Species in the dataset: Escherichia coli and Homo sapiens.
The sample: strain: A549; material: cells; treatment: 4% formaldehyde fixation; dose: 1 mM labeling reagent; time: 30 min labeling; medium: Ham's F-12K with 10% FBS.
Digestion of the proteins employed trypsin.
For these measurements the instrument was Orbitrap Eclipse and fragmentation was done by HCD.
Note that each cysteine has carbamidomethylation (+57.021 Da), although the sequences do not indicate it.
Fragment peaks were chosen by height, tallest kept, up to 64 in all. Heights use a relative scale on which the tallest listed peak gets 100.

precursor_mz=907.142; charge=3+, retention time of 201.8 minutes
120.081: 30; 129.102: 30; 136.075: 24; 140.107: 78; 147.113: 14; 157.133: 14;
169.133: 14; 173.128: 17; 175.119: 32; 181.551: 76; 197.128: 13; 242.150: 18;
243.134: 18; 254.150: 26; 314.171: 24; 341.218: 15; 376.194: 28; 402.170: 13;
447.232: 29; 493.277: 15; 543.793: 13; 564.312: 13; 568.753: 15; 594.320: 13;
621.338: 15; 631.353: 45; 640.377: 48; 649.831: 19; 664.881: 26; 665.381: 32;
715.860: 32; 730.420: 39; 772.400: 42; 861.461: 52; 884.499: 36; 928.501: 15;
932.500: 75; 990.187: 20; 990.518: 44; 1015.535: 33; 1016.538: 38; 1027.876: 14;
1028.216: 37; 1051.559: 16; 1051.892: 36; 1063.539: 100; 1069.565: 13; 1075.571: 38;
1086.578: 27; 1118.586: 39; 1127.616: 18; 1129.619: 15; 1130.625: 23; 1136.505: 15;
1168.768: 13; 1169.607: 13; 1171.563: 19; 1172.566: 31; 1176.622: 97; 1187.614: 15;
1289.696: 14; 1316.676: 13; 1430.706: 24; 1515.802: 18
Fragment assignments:
y1 +R: 175.119
y4 +GGS: 376.194
y5 +A: 447.232
y6 +K[+56.0262]: 631.353
y7 +V: 730.420
y8 +M: 861.461
y9 +A: 932.500
y10 +M: 1063.539
y11 +I: 1176.622
y12 +I: 1289.696
b5: 640.377
b7 +PF: 884.499
b8 +M: 1015.535
b9 +A: 1086.578
b9(2+): 543.793
b10 +T: 1187.614
b10(2+): 594.320
b11 +E: 1316.676
b12 +N: 1430.706
b12(2+): 715.860
b13(2+) +I: 772.400
b10-18: 1169.607
b11-18(2+): 649.831
internal-EL: 243.134
internal-NII: 341.218
F immonium: 120.081
b8 13C: 1016.538
Interpretation: IRQELPFMATENIIMAMVK[+56.0262]AGGSR 90%
Mods: propionylation on K19
Theoretical neutral mass: 2718.4019 Da
Explained intensity: 51%
Taxon: Homo sapiens